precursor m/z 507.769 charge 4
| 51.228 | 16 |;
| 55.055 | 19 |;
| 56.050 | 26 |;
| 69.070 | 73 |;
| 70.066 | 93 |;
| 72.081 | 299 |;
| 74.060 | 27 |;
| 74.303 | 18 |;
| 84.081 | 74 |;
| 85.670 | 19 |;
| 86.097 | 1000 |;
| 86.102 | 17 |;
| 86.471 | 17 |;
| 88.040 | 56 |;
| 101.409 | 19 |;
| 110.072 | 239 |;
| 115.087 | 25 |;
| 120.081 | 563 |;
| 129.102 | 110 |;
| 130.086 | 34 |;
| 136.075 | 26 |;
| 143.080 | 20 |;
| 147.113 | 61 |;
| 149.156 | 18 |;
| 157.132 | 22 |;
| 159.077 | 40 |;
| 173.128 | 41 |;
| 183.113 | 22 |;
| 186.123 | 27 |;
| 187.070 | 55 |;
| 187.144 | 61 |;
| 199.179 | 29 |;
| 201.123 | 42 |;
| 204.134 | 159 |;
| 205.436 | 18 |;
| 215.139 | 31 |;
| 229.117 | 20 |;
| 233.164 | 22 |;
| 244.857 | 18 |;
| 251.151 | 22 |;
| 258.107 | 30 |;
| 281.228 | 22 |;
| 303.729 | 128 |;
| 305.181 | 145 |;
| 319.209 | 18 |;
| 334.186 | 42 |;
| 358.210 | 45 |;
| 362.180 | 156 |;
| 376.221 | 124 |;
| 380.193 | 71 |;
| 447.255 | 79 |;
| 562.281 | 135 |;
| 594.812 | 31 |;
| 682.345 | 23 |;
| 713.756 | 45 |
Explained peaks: 147.113 is y1, 74.060 is y1(2+), 204.134 is y2, 305.181 is y3, 376.221 is y4, 447.255 is y5, 562.281 is y6, 380.193 is b3, 129.102 is y1-H2O, 130.086 is y1-NH3, 186.123 is y2-H2O, 358.210 is y4-H2O, 362.180 is b3-H2O, 594.812 is b10-H2O(2+), 215.139 is a2, 115.087 is AA-CO internal, 143.080 is AA internal, 159.077 is TG internal, 187.070 is DA internal, 201.123 is ID-CO internal, 229.117 is ID internal, 251.151 is IH internal, 258.107 is DAA internal, 70.066 is Imm-P, 72.081 is Imm-V, 84.081 is Imm-K-NH3, 86.097 is Imm-L/I, 88.040 is Imm-D, 110.072 is Imm-H, 120.081 is Imm-F, 136.075 is Imm-Y
Matches:
* EIHPDYRPVVFIDAATGK (prob. 0.90)
PTMs: none; Chemical formula: C93H142N24O27; Share of listed intensity explained: 84%; Residues whose order the peaks leave open: E1-H3, P4-I12

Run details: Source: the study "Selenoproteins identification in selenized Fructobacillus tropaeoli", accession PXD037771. The sample under study is from Fructobacillus tropaeoli. Proteolysis was carried out with trypsin. Acquisition: HCD on Q Exactive HF.